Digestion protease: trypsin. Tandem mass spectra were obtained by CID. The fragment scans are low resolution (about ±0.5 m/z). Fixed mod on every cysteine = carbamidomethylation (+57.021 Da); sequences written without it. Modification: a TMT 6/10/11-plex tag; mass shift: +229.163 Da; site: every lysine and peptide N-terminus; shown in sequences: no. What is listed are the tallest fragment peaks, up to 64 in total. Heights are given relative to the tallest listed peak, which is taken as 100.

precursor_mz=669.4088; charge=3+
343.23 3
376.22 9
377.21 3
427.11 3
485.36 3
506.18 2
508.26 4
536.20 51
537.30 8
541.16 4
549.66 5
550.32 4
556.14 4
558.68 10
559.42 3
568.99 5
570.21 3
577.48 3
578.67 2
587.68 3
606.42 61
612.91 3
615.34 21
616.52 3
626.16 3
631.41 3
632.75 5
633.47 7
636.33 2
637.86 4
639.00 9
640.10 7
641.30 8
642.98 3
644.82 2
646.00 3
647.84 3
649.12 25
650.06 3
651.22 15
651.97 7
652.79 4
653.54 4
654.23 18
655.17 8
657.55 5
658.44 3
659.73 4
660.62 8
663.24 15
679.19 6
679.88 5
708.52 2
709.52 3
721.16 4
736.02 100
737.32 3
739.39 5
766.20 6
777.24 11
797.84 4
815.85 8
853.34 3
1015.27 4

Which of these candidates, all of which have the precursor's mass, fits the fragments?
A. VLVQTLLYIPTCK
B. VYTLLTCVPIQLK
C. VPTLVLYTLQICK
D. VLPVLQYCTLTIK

C, peptide VPTLVLYTLQICK.

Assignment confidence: near certain
Peaks accounted for: 736.02 is b11++ | 606.42 is b9-H2O++ | 536.20 is y2+ | 649.12 is y3+ | 615.34 is b9++ | 663.24 is precursor-H2O+++ | 777.24 is y4+ | 558.68 is b8++ | 376.22 is y1+ | 537.30 is y2+ M+1 | 739.39 is b5+ | 650.06 is y3+ M+1 | 377.21 is y1+ M+1